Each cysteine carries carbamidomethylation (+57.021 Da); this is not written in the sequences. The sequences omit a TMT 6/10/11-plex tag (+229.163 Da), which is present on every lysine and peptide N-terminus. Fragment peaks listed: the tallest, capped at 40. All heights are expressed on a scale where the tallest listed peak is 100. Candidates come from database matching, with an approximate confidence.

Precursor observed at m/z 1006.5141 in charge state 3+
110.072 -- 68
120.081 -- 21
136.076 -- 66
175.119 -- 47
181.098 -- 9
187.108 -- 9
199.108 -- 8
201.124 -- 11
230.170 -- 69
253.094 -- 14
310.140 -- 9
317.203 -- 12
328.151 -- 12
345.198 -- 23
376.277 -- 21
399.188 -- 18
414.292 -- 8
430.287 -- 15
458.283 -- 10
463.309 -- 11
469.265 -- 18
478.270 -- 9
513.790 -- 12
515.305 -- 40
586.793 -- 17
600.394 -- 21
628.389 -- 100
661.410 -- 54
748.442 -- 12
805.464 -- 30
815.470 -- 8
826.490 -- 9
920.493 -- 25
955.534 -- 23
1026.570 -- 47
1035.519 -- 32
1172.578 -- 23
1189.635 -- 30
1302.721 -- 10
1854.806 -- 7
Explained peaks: 376.277 y1 +K | 463.309 y2 +S | 661.410 y4 +PT | 748.442 y5 +S | 805.464 y6 +G | 920.493 y7 +D | 1035.519 y8 +D | 1172.578 y9 +H | 586.793 y9++ | 345.198 b1 +D | 458.283 b2 +L | 515.305 b3 +G | 628.389 b4 +L | 826.490 b6 +PT | 955.534 b7 +E | 1026.570 b8 +A | 1189.635 b9 +Y | 1302.721 b10 +I | 317.203 a1 | 430.287 a2 | 600.394 a4 | 181.098 int. PT-H2O | 187.108 int. SV | 199.108 int. PT | 201.124 int. IS | 253.094 int. HD | 310.140 int. PTE-H2O | 328.151 int. PTE | 399.188 int. PTEA | 110.072 imm H | 136.076 imm Y | 230.170 intact tag
Peptide call: DLGLPTEAYISVEEVHDDGSPTSK
Probability correct: 99%
PTMs: only the fixed ones
Molecular formula: C126[13C]8H211N29[15N]2O47
Theoretical neutral mass: 3016.5283 Da
Precursor error: -2.6 ppm
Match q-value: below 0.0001
From protein: 26S proteasome non-ATPase regulatory subunit 7 (Rpn8, P26270)
Location: 133-156
Precursor neutral mass: 3016.520 Da

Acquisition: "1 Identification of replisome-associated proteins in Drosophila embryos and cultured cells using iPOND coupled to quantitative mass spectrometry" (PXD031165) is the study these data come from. The sample under study is from Drosophila melanogaster. Recorded for this sample: extract: iPOND streptavidin pull-down of EdU-labelled nascent chromatin; multiplexed conditions: EdU pulse and thymidine chase replicates. The proteins had been digested by trypsin. The peptide ions were fragmented by HCD.